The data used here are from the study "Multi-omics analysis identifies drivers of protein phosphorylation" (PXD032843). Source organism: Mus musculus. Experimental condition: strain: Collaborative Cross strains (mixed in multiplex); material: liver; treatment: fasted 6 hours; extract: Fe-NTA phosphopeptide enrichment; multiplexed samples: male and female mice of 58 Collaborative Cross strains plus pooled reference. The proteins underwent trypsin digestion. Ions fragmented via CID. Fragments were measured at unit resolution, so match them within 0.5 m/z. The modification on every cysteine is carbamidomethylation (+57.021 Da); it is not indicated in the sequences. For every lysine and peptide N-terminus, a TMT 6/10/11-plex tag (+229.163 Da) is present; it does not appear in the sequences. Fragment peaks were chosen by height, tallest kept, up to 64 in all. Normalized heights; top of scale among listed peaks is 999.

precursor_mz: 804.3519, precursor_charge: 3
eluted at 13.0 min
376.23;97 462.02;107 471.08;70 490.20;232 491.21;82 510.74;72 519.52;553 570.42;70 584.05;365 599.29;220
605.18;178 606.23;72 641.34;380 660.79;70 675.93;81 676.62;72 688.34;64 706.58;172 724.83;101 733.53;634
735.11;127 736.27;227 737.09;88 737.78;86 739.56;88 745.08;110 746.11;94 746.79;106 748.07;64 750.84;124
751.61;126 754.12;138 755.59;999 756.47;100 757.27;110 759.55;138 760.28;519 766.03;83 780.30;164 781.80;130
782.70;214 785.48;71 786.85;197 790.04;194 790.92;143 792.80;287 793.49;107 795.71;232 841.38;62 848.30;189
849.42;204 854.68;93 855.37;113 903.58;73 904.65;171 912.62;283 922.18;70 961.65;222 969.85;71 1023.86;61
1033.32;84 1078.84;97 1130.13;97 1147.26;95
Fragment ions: y1 +K 376.23 | y2 +N 490.20 | y3 +D 605.18 | y5 +NE 848.30 | y10++ 745.08 | b2 +QL 471.08 | b3 +Q 599.29 | b5 +HG 793.49 | b7++ +ED 519.52 | b8++ +E 584.05 | b9++ +D 641.34 | b10++ +S[+79.9663] 724.83 | b11++ +D 782.70 | b10-H3PO4++ 675.93 | b11-H3PO4++ 733.53 | b13-H3PO4++ 854.68 | b15-H3PO4++ 969.85 | b4 or y10-H2O++ 736.27 | y2 13C 491.21 | y3 13C 606.23
Top candidate: QLQHGEDEDS[+79.9663]DNEDNK
Probability correct: 0.99
Chemical formula: C88[13C]8H150N25[15N]2O43P
Calculated monoisotopic mass: 2410.0328 Da
Precursor error: +0.5 ppm
Backbone bonds with an ion: 12 of 15
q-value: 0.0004
Protein match: Myb-binding protein 1A (Mybbp1a, Q7TPV4)
Species: Mus musculus
Precursor neutral mass: 2410.034 Da